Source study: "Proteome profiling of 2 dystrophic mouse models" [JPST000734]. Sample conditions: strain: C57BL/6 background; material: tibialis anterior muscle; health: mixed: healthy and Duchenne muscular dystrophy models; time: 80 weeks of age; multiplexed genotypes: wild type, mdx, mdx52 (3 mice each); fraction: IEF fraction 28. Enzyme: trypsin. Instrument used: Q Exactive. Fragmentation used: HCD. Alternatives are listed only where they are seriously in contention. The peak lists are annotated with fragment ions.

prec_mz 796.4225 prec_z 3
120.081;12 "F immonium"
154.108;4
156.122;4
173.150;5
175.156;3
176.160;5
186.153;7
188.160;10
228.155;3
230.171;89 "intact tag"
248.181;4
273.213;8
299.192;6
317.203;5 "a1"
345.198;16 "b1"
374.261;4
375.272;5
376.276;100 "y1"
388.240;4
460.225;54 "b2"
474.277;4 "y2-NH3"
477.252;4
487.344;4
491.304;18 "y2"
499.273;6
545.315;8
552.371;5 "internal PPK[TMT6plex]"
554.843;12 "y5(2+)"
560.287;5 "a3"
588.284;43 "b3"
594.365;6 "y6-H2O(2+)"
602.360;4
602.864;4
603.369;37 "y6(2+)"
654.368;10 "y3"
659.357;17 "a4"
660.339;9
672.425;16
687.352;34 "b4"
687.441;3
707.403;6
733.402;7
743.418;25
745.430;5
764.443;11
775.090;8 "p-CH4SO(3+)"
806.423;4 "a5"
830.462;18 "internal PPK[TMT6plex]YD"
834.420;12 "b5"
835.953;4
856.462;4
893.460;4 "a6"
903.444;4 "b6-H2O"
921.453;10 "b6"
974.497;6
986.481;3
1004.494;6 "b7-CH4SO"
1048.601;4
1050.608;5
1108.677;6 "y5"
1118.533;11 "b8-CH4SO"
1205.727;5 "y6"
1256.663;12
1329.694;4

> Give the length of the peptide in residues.
It contains 14 residues.

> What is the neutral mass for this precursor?
With 1.00728 as the proton mass, (m/z − 1.00728) × 3 = 2386.246 Da.

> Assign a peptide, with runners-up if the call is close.
[TMT6plex]-DDQVFSM[Oxidation]NPPK[TMT6plex]YDK[TMT6plex]
Probability: 0.99

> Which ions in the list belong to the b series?
b1, b2, b3, b4, b5 and b6.

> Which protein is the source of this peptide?
Myosin-4 (Myh4, Q5SX39), residues 74 to 87.